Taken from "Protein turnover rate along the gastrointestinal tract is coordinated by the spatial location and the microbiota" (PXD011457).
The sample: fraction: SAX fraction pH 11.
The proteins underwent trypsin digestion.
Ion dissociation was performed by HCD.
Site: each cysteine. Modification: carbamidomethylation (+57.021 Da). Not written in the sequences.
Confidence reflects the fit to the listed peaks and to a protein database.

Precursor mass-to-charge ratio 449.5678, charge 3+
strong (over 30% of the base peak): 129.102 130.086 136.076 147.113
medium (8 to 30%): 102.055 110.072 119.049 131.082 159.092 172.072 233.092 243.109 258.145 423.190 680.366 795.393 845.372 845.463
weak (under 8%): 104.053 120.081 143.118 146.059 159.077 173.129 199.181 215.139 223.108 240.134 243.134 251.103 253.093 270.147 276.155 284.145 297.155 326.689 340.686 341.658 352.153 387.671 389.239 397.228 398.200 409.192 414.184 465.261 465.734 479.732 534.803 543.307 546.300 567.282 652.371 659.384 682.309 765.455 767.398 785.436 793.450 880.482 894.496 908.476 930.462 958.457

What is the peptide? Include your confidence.
1. YDHMRAAILEK (confidence 99%)

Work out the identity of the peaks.
102.055 [imm E], 104.053 [imm M], 110.072 [imm H], 129.102 [y1-H2O], 130.086 [y1-NH3], 136.076 [imm Y], 147.113 [y1], 215.139 [LE-CO internal], 243.134 [LE internal], 251.103 [a2], 253.093 [DH internal], 258.145 [y2-H2O], 276.155 [y2], 352.153 [b5²⁺], 387.671 [b6²⁺], 389.239 [y3], 414.184 [b7-H2O²⁺], 423.190 [b7²⁺], 479.732 [b8²⁺], 534.803 [y9²⁺], 845.372 [b7], 930.462 [a8], 958.457 [b8]

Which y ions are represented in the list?
y1, y2, y3 and y9.